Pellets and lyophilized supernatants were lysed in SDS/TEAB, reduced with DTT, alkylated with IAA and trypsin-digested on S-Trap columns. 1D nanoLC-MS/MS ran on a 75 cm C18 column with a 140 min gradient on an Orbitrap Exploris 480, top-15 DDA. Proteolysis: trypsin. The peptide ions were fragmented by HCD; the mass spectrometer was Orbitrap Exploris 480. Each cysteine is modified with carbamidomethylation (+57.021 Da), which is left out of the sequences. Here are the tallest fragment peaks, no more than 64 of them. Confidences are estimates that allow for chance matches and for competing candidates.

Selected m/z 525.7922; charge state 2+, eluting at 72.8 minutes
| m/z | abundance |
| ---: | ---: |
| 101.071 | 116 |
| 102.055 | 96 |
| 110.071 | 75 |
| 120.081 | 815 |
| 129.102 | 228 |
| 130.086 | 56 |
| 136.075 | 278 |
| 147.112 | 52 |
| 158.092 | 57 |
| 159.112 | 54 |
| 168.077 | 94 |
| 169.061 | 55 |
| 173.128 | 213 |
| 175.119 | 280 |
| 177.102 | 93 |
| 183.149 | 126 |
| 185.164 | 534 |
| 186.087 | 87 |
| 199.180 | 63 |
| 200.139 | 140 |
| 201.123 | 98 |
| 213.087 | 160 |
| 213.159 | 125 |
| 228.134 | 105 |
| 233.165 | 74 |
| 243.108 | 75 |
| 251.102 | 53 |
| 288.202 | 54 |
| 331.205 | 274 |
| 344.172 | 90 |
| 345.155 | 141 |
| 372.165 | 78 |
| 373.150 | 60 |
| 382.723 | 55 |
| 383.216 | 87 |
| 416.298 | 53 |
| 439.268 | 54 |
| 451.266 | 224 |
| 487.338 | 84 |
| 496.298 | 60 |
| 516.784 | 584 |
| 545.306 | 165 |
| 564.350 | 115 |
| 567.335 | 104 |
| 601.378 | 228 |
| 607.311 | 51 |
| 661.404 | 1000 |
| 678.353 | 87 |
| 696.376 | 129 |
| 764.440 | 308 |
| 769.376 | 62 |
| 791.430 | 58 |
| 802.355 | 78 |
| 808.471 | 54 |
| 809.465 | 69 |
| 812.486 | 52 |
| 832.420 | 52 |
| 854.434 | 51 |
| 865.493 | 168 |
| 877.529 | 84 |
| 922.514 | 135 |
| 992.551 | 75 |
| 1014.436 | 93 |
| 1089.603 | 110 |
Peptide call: QGGFPIYLR (confidence 99%)
Elemental formula: C50H75N13O12 | Intensity explained: 49% | Backbone bonds with an ion: 8 of 8 | Source protein: ATP-binding protein (DWX27_11305, A0AAQ0LPL4) | Protein positions: 189-197 | Organism: Bacteroides intestinalis | Measured neutral mass: 1049.570 Da | Order taken from the database: none
Ions assigned: 175.119 (y1), 288.202 (y2), 451.266 (y3), 564.350 (y4), 661.404 (y5), 331.205 (y5^2+), 808.471 (y6), 865.493 (y7), 922.514 (y8), 186.087 (b2), 243.108 (b3), 168.077 (b2-H2O), 169.061 (b2-NH3), 372.165 (b4-H2O), 373.150 (b4-NH3), 101.071 (a1), 158.092 (a2), 516.784 (parent-H2O^2+), 120.081 (immonium F), 136.075 (immonium Y)
Another precursor seems to contribute: VINLDKDSEPDIYNAIKR (4+, m/z 526.53): 213.159 (b2), 416.298 (y3), 487.338 (y4), 601.378 (y5), 764.440 (y6), 877.529 (y7), 992.551 (y8), 1089.603 (y9)